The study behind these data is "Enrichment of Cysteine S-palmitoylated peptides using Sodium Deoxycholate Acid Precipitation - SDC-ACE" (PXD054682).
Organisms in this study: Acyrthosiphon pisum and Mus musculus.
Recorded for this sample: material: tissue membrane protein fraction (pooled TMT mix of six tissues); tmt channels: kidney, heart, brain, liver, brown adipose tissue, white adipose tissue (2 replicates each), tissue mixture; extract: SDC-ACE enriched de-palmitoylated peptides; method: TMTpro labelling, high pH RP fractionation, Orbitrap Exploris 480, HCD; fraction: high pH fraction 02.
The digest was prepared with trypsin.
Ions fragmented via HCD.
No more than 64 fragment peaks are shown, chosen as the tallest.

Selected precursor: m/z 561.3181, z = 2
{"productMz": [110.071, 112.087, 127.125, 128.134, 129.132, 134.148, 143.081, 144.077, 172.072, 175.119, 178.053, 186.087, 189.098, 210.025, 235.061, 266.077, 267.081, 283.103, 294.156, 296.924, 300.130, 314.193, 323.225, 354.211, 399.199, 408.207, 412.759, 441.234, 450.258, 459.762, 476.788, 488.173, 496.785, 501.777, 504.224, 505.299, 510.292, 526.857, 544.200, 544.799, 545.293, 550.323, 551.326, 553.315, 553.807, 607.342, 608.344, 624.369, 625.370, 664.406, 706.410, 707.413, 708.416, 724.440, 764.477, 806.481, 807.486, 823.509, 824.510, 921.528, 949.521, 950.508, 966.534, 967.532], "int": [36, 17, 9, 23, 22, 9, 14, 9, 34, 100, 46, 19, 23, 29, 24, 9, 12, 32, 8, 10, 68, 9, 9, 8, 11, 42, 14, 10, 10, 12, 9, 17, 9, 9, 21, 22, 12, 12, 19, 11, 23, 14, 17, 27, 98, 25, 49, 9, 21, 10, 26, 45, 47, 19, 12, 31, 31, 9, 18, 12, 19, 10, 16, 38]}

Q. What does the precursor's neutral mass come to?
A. Computed: 1120.622 Da. Method: (m/z − 1.00728) × 2.

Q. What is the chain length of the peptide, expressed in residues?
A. Residue count: 10.

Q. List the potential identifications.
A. NGQVVGHVRR, near certain

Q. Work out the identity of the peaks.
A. {"175.12": "y1", "624.37": "y5", "172.07": "b2", "300.13": "b3", "399.20": "b4", "314.19": "y2-NH3", "550.32": "y4-NH3", "607.34": "y5-NH3", "706.41": "y6-NH3", "283.10": "b3-NH3", "144.08": "a2", "294.16": "int. VGH", "450.26": "int. GHVR", "110.07": "imm. H", "112.09": "imm. R-NH3"}

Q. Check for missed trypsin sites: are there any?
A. 1 (after R9).